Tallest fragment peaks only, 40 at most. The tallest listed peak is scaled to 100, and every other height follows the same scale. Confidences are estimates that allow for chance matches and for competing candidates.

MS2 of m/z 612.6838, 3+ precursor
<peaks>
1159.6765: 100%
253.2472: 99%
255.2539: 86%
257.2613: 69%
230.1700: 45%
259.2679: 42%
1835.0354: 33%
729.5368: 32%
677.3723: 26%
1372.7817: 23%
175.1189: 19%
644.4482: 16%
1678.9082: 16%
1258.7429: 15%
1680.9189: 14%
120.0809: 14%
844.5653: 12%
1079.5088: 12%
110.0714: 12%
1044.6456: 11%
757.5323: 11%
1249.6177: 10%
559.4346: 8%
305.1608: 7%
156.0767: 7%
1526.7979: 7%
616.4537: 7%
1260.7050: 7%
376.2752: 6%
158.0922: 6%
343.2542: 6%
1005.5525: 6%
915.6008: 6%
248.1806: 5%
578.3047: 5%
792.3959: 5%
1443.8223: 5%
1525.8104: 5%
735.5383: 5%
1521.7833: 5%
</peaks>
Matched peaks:
ion	m/z
y1 +R	175.1189
y5	578.3047
y6 +V	677.3723
y7 +D	792.3959
y10 +SAE	1079.5088
y12 +GI	1249.6177
b2 +[TMT6plex]-K[TMT6plex]G	644.4482
b3 +I	757.5323
b4 +S	844.5653
b5 +A	915.6008
b6 +E	1044.6456
b7 +D	1159.6765
b8 +V	1258.7429
b9 +N	1372.7817
b10 +A	1443.8223
y1-NH3	158.0922
y2-NH3	305.1608
a1	559.4346
a2	616.4537
a3	729.5368
F immonium	120.0809
whole tag	230.1700
Leading candidate: [TMT6plex]-K[TMT6plex]GISAEDVNAAFR
Probability correct: 99%
Alternatives: none found
Monoisotopic mass: 1835.0307 Da
Explained intensity: 48%
Bond coverage: 11 of 12
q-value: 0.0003
Precursor neutral mass: 1835.030 Da

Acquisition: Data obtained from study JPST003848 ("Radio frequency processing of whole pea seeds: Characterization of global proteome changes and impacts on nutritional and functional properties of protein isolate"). Taxon: Lathyrus oleraceus subsp. oleraceus. The sample: material: seed protein isolate. The peptides come from proteins digested with trypsin. Measured on Q Exactive.